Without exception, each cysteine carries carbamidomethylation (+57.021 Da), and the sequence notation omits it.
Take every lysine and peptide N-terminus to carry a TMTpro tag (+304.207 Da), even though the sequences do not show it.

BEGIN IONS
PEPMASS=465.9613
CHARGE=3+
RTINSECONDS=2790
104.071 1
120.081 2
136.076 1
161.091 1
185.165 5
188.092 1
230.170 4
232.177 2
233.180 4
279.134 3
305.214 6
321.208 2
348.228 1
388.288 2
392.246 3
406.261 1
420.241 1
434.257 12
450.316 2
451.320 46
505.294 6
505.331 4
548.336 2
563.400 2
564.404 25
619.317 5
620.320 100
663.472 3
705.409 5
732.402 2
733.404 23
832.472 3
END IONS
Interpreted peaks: 451.320 is y1 +K | 564.404 is y2 +I | 663.472 is y3 +V | 434.257 is b1 +E | 505.294 is b2 +A | 620.320 is b3 +D | 733.404 is b4 +I | 832.472 is b5 +V | 406.261 is a1 | 705.409 is a4 | 305.214 is tag ion
Candidate peptides:
  EADIVIK (prob. 98%)
Modifications: only the fixed ones | Elemental formula: C51[13C]14H112N10[15N]4O18 | Calculated mass: 1394.8630 Da | Precursor mass error: -0.7 ppm | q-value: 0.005 | From protein: RNA polymerase II-associated protein 3 (RPAP3, Q9H6T3) | Position in protein: 258-264 | Organism: Homo sapiens | Observed mass: 1394.862 Da

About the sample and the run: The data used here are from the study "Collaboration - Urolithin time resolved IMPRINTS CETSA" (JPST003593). Species of origin: Homo sapiens. Experimental condition: strain: HEK293; material: cells; fraction: 8. The protein sample was treated with trypsin for digestion. Instrument used: Q Exactive. Fragmentation used: HCD.